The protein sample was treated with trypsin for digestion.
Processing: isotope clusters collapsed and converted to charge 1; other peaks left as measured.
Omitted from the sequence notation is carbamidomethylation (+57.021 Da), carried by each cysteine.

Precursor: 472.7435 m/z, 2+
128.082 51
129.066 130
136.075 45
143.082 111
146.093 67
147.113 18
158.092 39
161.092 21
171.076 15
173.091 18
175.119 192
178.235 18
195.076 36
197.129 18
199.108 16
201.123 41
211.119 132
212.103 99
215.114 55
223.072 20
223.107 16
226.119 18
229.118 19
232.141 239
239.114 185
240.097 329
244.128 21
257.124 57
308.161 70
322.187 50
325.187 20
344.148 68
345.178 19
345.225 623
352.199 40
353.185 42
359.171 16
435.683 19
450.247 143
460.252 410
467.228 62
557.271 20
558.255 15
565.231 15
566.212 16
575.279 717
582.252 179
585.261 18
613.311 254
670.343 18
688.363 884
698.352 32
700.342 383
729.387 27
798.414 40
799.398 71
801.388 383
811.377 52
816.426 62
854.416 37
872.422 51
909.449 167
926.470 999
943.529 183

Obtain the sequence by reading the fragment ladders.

A precursor at m/z 472.7435 with charge 2+ means a neutral mass of 943.472 Da.

The y series goes from the C-terminus, and its starting value is water plus a proton (19.018):
y1 175.119: +156.101 = R
y2 232.141: +57.022 = G
y3 345.225: +113.084 = L/I
y4 460.252: +115.027 = D
y5 575.279: +115.027 = D
y6 688.363: +113.084 = L/I
y7 816.426: +128.063 = Q
What is left from the last y ion to MH+: 128.05 = Q

The sequence assigned to this spectrum is QQLDDIGR, and its computed mass is 943.472 Da. The mass differences alone cannot distinguish L from I.

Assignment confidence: high, 99%
Identified fragments:
158.092,y1-NH3
175.119,y1
201.123,LD-CO internal
215.114,y2-NH3
229.118,LD internal
232.141,y2
239.114,b2-H2O
240.097,b2-NH3
257.124,b2
344.148,LDD internal
345.225,y3
352.199,b3-H2O
353.185,b3-NH3
460.252,y4
467.228,b4-H2O
557.271,y5-H2O
558.255,y5-NH3
575.279,y5
582.252,b5-H2O
688.363,y6
798.414,y7-H2O
799.398,y7-NH3
816.426,y7